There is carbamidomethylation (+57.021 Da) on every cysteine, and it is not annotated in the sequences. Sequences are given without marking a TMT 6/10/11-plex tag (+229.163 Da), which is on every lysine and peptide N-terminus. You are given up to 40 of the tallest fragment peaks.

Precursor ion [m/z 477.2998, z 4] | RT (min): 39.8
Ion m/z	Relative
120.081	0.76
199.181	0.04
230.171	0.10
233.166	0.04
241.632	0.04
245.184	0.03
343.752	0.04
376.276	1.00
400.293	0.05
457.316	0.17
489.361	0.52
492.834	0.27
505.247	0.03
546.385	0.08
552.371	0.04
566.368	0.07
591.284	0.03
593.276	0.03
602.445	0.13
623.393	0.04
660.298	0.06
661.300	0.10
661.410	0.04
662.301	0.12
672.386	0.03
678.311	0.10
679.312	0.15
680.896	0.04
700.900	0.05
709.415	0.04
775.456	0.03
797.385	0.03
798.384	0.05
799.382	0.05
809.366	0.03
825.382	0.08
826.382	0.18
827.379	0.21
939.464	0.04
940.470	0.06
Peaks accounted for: y(1) (376.276), y(2) (489.361), y(2)++ (245.184), y(3) (546.385), y(4) (661.410), y(5) (775.456), b(2)++ (343.752), b(3)++ (400.293), b(4)++ (457.316), b(5)++ (492.834), b(6)++ (566.368), b(7)++ (623.393), b(8)++ (680.896), b(9)++ (709.415), b(8)-NH3++ (672.386), b(9)-NH3++ (700.900), imm. F (120.081), cleaved tag (230.171)
Possible sequences:
1. KVINAFNDGLK (very high)
Modifications: only the fixed ones | Formula: C79[13C]12H151N18[15N]3O22 | Error: +2.3 ppm | Share of listed intensity explained: 67% | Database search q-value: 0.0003 | Stretches of unproven order: K1-V2

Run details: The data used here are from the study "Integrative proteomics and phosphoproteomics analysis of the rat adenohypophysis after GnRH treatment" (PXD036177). The sample was prepared from Rattus norvegicus. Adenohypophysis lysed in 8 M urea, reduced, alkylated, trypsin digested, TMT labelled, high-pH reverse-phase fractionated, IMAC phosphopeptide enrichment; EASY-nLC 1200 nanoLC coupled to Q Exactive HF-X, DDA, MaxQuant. Conditions of this sample: material: adenohypophysis; multiplexed conditions: negative control and GnRH (gonadorelin) treated. Cleavage enzyme: trypsin. Fragmentation by HCD.